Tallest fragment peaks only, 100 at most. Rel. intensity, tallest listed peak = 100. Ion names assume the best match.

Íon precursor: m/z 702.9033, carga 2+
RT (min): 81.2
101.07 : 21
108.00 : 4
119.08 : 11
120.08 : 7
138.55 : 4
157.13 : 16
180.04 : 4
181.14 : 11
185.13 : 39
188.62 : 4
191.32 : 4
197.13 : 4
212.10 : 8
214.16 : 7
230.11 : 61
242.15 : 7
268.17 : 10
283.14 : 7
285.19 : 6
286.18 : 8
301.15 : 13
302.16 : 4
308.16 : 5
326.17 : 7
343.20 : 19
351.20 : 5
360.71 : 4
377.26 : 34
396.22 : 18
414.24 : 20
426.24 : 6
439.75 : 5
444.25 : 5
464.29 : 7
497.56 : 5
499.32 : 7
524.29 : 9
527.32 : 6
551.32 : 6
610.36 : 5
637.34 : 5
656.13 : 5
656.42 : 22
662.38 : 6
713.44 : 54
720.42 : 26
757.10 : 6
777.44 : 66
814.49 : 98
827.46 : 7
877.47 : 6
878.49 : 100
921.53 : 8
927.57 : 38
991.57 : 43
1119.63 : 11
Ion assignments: 878.49 = y8, 814.49 = y8-CH4SO, 777.44 = y7, 230.11 = int TQ, 713.44 = y7-CH4SO, 991.57 = y9, 185.13 = b2, 927.57 = y9-CH4SO, 377.26 = y3, 720.42 = y6, 656.42 = y6-CH4SO, 101.07 = imm. Q, 414.24 = b4, 343.20 = int TQL, 396.22 = b4-H2O, 157.13 = a2, 301.15 = int ATQ, 1119.63 = y10, 181.14 = y1, 268.17 = b3-H2O, 524.29 = y4, 212.10 = int TQ-H2O, 286.18 = b3, 283.14 = int ATQ-H2O, 242.15 = int QL, 214.16 = int QL-CO, 499.32 = a5, 551.32 = y10-H2O++, 527.32 = b5, 439.75 = y8++, 444.25 = int TQLT, 610.36 = b6-H2O, 360.71 = y6++, 197.13 = int PV
Likeliest peptide: LATQLTGPVM[Oxidation]PVR[Label:13C(6)], probability 0.99
Precursor mass error: +1.3 ppm | Order taken from the database: L1-A2, P8-V9, P11-V12

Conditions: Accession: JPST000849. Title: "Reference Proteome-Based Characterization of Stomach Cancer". Sample source (organism): Homo sapiens. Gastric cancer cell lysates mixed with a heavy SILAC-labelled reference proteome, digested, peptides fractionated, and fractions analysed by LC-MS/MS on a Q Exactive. Recorded for this sample: strain: MKN-45; material: cells; health: stomach cancer; fraction: fraction 7. The protein sample was treated with trypsin for digestion. Fragment spectra were generated by HCD and measured on Q Exactive.